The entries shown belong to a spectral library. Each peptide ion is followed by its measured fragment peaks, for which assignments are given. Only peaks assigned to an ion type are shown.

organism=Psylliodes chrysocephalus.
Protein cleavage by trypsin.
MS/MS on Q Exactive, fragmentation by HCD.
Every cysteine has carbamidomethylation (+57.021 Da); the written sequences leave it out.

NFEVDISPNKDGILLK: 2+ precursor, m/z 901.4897
129.102 19 y1-H2O
130.086 17 y1-NH3
147.113 32 y1
234.124 59 a2
245.092 11 b2-NH3
260.197 33 y2
262.118 100 b2
277.118 16 FE internal
344.144 9 EVD internal
373.281 18 y3
374.133 11 b3-NH3
391.161 91 b3
490.228 19 b4
543.388 24 y5
588.230 9 b5-NH3
605.257 31 b5
625.331 12 PNKDGI internal
706.411 19 y13++
770.932 19 y14++
892.979 21 precursor-NH3++
997.608 52 y9
1084.642 49 y10
1259.595 9 b11
1312.746 45 y12
1316.616 10 b12
1411.808 26 y13
1429.696 15 b13
1540.862 14 y14
Confidence in the match: very high

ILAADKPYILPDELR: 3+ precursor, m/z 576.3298
136.076 12 immonium Y
157.133 12 LA-CO internal
175.119 19 y1
185.128 17 LA internal
199.181 100 a2
227.175 48 b2
233.128 14 PY-CO internal
244.129 43 DK internal
258.107 7 AAD internal
261.123 32 PY internal
288.203 22 y2
298.211 6 b3
315.166 34 y5++
371.193 7 LAAD internal
374.209 10 PYI internal
386.200 6 AADK internal
417.244 21 y3
502.303 6 KPYI internal
532.274 10 y4
558.308 6 y9++
622.354 8 y10++
629.325 86 y5
742.410 27 y6
750.905 28 y13++
807.447 14 y14++
855.495 12 y7
872.492 17 b8
985.569 11 b9
1018.552 9 y8
1115.610 96 y9
Confidence in the match: very high

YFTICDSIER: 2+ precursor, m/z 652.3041
102.055 10 immonium E
120.081 40 immonium F
136.076 90 immonium Y
175.119 24 y1
283.144 100 a2
311.139 39 b2
394.176 18 b3-H2O
412.186 20 b3
504.279 24 y4
619.304 17 y5
779.334 74 y6
892.425 39 y7
993.466 82 y8
Confidence in the match: very high

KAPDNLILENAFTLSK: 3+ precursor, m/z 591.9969
129.102 51 y1-H2O
130.086 13 y1-NH3
147.113 25 y1
234.145 25 y2
327.132 17 PDN internal
347.230 15 y3
440.211 35 PDNL internal
448.278 31 y4
454.302 59 NLIL internal
509.232 20 b5-NH3
526.261 40 b5
553.298 18 PDNLI internal
595.344 35 y5
622.320 37 b6-NH3
639.347 100 b6
666.384 23 y6
752.431 55 b7
780.426 42 y7
909.468 44 y8
1022.550 55 y9
Confidence in the match: very high

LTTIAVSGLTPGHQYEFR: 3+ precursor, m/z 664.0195
187.108 10 VS internal
187.144 58 a2
197.129 28 b2-H2O
215.139 42 b2
298.176 51 b3-H2O
322.187 23 y2
359.193 15 SGLT internal
387.224 10 TTIA internal
440.204 10 y6++
517.246 50 y8++
567.770 23 y9++
652.825 13 y11++
696.339 37 y12++
742.350 12 y5
745.872 21 y13++
781.392 35 y14++
888.465 10 y16++
1033.486 100 y8
1134.536 25 y9
1391.666 15 y12
Confidence in the match: very high